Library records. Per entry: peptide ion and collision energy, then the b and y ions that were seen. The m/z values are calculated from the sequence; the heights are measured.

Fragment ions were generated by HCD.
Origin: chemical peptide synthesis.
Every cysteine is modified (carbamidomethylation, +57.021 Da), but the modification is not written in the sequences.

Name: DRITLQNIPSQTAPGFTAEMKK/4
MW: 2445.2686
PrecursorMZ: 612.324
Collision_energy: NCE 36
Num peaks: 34
147.113 35 y1+
272.135 4 b2+
275.208 8 y2+
303.668 1 y5++
354.191 4 y6++
364.208 15 b6++
385.219 4 b3+
406.248 9 y3+
421.230 23 b7++
427.726 2 y7++
456.236 2 y8++
477.772 12 b8++
486.267 28 b4+
498.254 14 y14+++
504.763 21 y9++
535.291 8 y4+
540.281 5 y10++
590.805 3 y11++
599.351 44 b5+
606.328 12 y5+
654.834 4 y12++
698.350 7 y13++
707.376 12 y6+
727.410 44 b6+
746.877 49 y14++
803.419 3 y15++
841.453 100 b7+
854.444 4 y7+
911.466 6 y8+
954.537 11 b8+
956.500 2 b18++
1008.518 55 y9+
1079.555 11 y10+
1180.603 8 y11+

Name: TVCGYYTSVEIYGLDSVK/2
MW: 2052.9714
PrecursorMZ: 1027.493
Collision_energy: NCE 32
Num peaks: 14
147.113 17 y1+
201.123 25 b2+
333.213 16 y3+
361.154 14 b3+
448.240 27 y4+
618.346 72 y6+
781.409 91 y7+
894.493 46 y8+
1023.536 94 y9+
1122.604 24 y10+
1209.636 83 y11+
1310.684 92 y12+
1473.747 100 y13+
1693.832 25 y15+

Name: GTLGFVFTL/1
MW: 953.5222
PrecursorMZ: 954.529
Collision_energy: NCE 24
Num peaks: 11
233.150 16 y2+
329.182 7 b4+
380.218 16 y3+
476.250 45 b5+
479.286 18 y4+
575.319 100 b6+
626.355 7 y5+
683.376 11 y6+
722.387 85 b7+
796.460 19 y7+
823.435 74 b8+

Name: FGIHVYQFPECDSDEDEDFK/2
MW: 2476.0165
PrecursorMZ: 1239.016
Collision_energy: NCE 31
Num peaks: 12
294.181 49 y2+
455.240 75 b4+
538.251 19 y4+
554.309 100 b5+
717.372 41 b6+
782.320 14 y6+
845.430 42 b7+
984.379 21 y8+
992.499 43 b8+
1080.429 13 y17++
1485.532 97 y12+
1632.601 18 y13+

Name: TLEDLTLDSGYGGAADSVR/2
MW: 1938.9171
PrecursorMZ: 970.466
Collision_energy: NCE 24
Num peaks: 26
175.119 9 y1+
215.139 14 b2+
344.182 7 b3+
361.219 18 y3+
459.209 25 b4+
476.246 6 y4+
547.283 11 y5+
572.293 17 b5+
618.321 5 y6+
673.340 15 b6+
675.342 12 y7+
732.363 36 y8+
786.424 9 b7+
863.400 5 y17++
895.427 14 y9+
901.451 10 b8+
952.448 51 y10+
988.483 5 b9+
1039.480 47 y11+
1154.507 100 y12+
1208.568 4 b11+
1267.591 58 y13+
1368.639 62 y14+
1481.723 8 y15+
1596.750 16 y16+
1725.793 11 y17+

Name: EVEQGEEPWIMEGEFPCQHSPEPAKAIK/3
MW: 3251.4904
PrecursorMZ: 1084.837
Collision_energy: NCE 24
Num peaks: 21
229.118 6 b2+
331.234 3 y3+
543.241 4 b5+
627.419 3 y6+
672.284 4 b6+
731.877 14 y13++
801.326 10 b7+
805.411 8 y14++
853.514 4 y8+
898.443 14 y16++
940.546 3 y9+
962.965 8 y17++
1028.485 23 y18++
1085.027 100 y19++
1226.593 69 y21++
1291.114 13 y22++
1355.636 6 y23++
1384.146 27 y24++
1448.176 8 y25++
1462.747 3 y13+
1512.697 5 y26++

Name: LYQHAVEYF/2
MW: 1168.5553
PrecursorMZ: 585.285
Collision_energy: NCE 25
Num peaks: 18
166.086 65 y1+
277.155 4 b2+
329.150 48 y2+
356.692 2 b6++
405.213 1 b3+
421.214 11 b7++
458.192 3 y3+
502.745 9 b8++
528.743 1 y8++
542.272 6 b4+
557.261 1 y4+
613.309 17 b5+
712.378 31 b6+
765.357 2 y6+
841.420 100 b7+
893.415 4 y7+
1004.484 53 b8+
1056.479 4 y8+